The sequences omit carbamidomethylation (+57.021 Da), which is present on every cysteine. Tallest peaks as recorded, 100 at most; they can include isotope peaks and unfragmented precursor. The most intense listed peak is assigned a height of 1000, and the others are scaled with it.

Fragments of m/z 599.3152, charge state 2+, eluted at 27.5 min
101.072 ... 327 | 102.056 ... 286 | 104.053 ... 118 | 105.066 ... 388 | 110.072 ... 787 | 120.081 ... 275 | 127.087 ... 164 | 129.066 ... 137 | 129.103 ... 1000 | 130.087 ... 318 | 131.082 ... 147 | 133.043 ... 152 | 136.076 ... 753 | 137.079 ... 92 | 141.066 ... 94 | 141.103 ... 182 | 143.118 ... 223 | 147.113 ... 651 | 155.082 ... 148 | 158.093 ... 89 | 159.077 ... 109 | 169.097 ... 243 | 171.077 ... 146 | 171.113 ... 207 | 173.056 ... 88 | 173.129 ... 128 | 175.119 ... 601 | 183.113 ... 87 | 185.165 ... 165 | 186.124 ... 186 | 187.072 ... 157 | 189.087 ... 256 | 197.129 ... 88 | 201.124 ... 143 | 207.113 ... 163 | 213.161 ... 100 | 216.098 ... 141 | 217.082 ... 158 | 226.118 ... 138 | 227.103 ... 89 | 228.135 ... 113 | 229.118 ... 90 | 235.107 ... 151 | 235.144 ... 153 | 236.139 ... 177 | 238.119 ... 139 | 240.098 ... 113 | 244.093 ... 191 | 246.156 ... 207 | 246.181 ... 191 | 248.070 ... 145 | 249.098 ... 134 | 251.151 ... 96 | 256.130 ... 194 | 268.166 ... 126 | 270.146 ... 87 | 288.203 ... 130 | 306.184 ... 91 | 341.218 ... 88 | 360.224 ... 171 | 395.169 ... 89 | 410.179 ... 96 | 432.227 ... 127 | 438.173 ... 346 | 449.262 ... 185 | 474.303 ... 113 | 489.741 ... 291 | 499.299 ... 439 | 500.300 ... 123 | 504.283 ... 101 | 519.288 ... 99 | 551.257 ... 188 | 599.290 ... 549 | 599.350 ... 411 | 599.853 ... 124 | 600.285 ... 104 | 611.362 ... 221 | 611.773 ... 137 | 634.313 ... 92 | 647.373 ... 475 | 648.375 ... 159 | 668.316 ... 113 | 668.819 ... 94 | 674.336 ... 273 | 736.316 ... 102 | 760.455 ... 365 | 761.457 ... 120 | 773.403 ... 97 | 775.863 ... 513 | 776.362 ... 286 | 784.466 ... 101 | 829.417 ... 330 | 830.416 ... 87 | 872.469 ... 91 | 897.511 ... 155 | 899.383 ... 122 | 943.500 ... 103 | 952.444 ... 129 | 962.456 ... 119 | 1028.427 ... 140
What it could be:
1. [Carbamyl]-EQHISSLNVK (prob. 0.90)
Modified residues: carbamylation on the N-terminus
Molecular formula: C50H84N16O18
Precursor mass error: +0.7 ppm
Explained intensity: 30%
Cleavages seen: 7 of 9
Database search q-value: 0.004
Protein: Myosin heavy chain, striated muscle-like isoform X1 (LOC116299520, A0A6P8IE54)
Order not shown by the fragments: S5-L7
Fragment matches: 101.072: immonium Q; 102.056: immonium E; 110.072: immonium H; 129.103: y1-H2O; 130.087: y1-NH3; 147.113: y1; 173.056: b1; 246.181: y2; 360.224: y3; 410.179: a3; 438.173: b3; 449.262: y8++; 504.283: y9-H2O++; 551.257: b4; 647.373: y6; 648.375: y6 isotope; 760.455: y7; 761.457: y7 isotope; 897.511: y8; 952.444: b8

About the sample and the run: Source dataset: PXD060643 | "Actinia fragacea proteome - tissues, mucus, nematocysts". The biological material was derived from Actinia fragacea. Conditions of this sample: extract: SDT buffer protein extract, trypsin digest. The peptides result from digestion with trypsin. Acquired on Q Exactive HF with HCD.